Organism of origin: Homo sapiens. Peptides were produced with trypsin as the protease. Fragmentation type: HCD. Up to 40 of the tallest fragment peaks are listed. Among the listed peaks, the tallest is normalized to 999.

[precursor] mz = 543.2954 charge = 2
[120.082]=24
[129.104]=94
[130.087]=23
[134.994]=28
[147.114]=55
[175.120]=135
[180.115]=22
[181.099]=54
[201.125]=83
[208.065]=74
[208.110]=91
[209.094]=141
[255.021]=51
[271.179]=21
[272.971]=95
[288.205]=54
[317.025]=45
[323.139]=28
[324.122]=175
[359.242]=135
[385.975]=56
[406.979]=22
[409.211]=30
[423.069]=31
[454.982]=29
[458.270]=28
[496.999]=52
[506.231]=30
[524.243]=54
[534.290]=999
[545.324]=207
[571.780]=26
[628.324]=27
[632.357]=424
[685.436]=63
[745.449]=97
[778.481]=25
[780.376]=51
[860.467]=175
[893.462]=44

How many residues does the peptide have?
Length: 9 residues.

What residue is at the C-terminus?
Arginine, written R.

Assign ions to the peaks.
175.12 = y1, 288.21 = y2, 359.24 = y3, 545.32 = y4, 632.36 = y5, 745.45 = y6, 860.47 = y7, 271.18 = y2-NH3, 208.11 = b2-H2O, 209.09 = b2-NH3, 323.14 = b3-H2O, 324.12 = b3-NH3, 524.24 = b5-NH3, 780.38 = b7-H2O, 893.46 = b8-H2O, 534.29 = parent-H2O++, 201.13 = int LS

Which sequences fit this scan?
QPDLSWALR - 0.99

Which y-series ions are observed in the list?
y1, y2, y3, y4, y5, y6 and y7.